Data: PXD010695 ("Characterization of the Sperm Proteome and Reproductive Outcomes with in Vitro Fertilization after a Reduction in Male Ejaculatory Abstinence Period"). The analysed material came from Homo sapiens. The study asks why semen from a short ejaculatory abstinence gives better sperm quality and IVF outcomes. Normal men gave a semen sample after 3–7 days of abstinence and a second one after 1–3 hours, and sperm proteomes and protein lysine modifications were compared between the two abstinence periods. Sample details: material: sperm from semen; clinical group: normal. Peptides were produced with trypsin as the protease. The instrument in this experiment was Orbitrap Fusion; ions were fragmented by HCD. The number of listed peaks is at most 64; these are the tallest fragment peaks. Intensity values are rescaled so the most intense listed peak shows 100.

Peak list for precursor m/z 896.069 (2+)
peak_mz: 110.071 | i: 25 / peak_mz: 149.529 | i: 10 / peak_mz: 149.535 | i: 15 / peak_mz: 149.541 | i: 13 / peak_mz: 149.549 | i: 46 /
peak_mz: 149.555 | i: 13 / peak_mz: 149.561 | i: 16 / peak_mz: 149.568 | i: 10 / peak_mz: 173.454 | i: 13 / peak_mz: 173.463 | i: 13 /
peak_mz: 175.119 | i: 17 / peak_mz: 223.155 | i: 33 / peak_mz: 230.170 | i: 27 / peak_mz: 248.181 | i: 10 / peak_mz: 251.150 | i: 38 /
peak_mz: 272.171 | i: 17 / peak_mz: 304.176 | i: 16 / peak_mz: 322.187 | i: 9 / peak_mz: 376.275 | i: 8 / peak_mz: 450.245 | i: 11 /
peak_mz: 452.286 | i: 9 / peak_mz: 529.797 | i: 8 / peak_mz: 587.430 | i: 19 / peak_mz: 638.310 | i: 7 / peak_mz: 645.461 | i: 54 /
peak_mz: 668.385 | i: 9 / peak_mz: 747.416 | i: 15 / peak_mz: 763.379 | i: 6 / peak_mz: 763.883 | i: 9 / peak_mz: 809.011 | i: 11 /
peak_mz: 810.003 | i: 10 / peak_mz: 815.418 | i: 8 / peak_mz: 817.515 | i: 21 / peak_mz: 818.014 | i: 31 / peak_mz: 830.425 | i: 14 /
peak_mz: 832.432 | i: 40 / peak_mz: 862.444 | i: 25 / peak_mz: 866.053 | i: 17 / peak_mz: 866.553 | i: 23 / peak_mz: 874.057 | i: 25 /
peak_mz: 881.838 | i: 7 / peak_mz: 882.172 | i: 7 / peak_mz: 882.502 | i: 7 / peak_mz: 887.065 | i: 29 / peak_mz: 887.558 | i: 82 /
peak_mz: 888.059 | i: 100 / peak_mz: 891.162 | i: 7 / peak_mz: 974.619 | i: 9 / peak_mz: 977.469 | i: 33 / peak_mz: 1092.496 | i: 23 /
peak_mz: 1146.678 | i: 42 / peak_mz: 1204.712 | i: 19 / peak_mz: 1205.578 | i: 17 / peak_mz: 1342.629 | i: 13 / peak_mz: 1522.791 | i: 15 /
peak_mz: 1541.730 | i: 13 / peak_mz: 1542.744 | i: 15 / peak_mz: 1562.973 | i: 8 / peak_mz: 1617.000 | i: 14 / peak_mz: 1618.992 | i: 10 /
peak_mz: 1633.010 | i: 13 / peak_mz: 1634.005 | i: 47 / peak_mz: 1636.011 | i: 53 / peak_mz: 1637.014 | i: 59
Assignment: (+229.16)-K(+229.16)TEITDK(+229.16)LR (90%)
Modifications: a TMT 6/10/11-plex tag on the N-terminus, a TMT 6/10/11-plex tag on K1 and a TMT 6/10/11-plex tag on K7
Molecular formula: C71[13C]12H146N17[15N]3O22
Calculated monoisotopic mass: 1790.1234 Da
Measured neutral mass: 1790.123 Da
Fragment annotation:
peak_mz: 110.071 | i: 25 | id: none / peak_mz: 149.529 | i: 10 | id: none / peak_mz: 149.535 | i: 15 | id: none / peak_mz: 149.541 | i: 13 | id: none / peak_mz: 149.549 | i: 46 | id: none /
peak_mz: 149.555 | i: 13 | id: none / peak_mz: 149.561 | i: 16 | id: none / peak_mz: 149.568 | i: 10 | id: none / peak_mz: 173.454 | i: 13 | id: none / peak_mz: 173.463 | i: 13 | id: none /
peak_mz: 175.119 | i: 17 | id: y1 / peak_mz: 223.155 | i: 33 | id: none / peak_mz: 230.170 | i: 27 | id: cleaved tag / peak_mz: 248.181 | i: 10 | id: none / peak_mz: 251.150 | i: 38 | id: none /
peak_mz: 272.171 | i: 17 | id: none / peak_mz: 304.176 | i: 16 | id: none / peak_mz: 322.187 | i: 9 | id: none / peak_mz: 376.275 | i: 8 | id: none / peak_mz: 450.245 | i: 11 | id: none /
peak_mz: 452.286 | i: 9 | id: none / peak_mz: 529.797 | i: 8 | id: none / peak_mz: 587.430 | i: 19 | id: b1 / peak_mz: 638.310 | i: 7 | id: none / peak_mz: 645.461 | i: 54 | id: y3 /
peak_mz: 668.385 | i: 9 | id: none / peak_mz: 747.416 | i: 15 | id: none / peak_mz: 763.379 | i: 6 | id: none / peak_mz: 763.883 | i: 9 | id: none / peak_mz: 809.011 | i: 11 | id: b8^2 /
peak_mz: 810.003 | i: 10 | id: none / peak_mz: 815.418 | i: 8 | id: none / peak_mz: 817.515 | i: 21 | id: b3 / peak_mz: 818.014 | i: 31 | id: none / peak_mz: 830.425 | i: 14 | id: none /
peak_mz: 832.432 | i: 40 | id: none / peak_mz: 862.444 | i: 25 | id: none / peak_mz: 866.053 | i: 17 | id: none / peak_mz: 866.553 | i: 23 | id: none / peak_mz: 874.057 | i: 25 | id: none /
peak_mz: 881.838 | i: 7 | id: none / peak_mz: 882.172 | i: 7 | id: none / peak_mz: 882.502 | i: 7 | id: none / peak_mz: 887.065 | i: 29 | id: precursor-H2O^2 / peak_mz: 887.558 | i: 82 | id: precursor-NH3^2 /
peak_mz: 888.059 | i: 100 | id: precursor-NH3^2+i / peak_mz: 891.162 | i: 7 | id: none / peak_mz: 974.619 | i: 9 | id: y6 / peak_mz: 977.469 | i: 33 | id: none / peak_mz: 1092.496 | i: 23 | id: none /
peak_mz: 1146.678 | i: 42 | id: b6 / peak_mz: 1204.712 | i: 19 | id: y8 / peak_mz: 1205.578 | i: 17 | id: none / peak_mz: 1342.629 | i: 13 | id: none / peak_mz: 1522.791 | i: 15 | id: none /
peak_mz: 1541.730 | i: 13 | id: none / peak_mz: 1542.744 | i: 15 | id: none / peak_mz: 1562.973 | i: 8 | id: none / peak_mz: 1617.000 | i: 14 | id: b8 / peak_mz: 1618.992 | i: 10 | id: none /
peak_mz: 1633.010 | i: 13 | id: none / peak_mz: 1634.005 | i: 47 | id: none / peak_mz: 1636.011 | i: 53 | id: none / peak_mz: 1637.014 | i: 59 | id: none